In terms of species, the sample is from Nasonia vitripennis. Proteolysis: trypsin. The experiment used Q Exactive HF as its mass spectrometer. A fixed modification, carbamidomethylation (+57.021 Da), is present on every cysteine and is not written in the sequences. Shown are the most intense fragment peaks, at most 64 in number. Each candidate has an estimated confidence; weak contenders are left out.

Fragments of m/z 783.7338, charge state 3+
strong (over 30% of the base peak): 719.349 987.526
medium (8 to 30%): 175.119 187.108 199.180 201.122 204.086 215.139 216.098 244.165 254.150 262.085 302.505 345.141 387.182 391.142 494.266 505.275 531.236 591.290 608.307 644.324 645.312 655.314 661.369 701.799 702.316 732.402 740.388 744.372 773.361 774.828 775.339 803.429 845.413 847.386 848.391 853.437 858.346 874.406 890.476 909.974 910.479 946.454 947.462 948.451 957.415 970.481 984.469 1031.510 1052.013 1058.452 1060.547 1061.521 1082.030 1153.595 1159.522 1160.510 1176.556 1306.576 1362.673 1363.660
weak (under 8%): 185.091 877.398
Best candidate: SVTNEIPEHNLQPSAAGVFNPK
How sure: almost certain
Mods: none
Molecular formula: C103H161N29O34
Calculated mass: 2348.1761 Da
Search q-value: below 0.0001
Precursor neutral mass: 2348.180 Da
Residues the ladder does not order: S1-V2, N4-E5, P7-E8, H9-Q12, G17-V18, F19-N20, P21-K22
Marked peaks: 187.108: b2, 244.165: y2, 345.141: int(TNE), 494.266: y10++, 505.275: y4, 531.236: b5, 591.290: int(PEHNL), 644.324: b6, 661.369: y6, 719.349: int(PEHNLQ), 732.402: y7, 740.388: y14++, 803.429: y8, 853.437: y16++, 890.476: y9, 909.974: y17++, 910.479: y17++ isotope, 987.526: y10, 1031.510: y19++, 1082.030: y20++, 1362.673: b12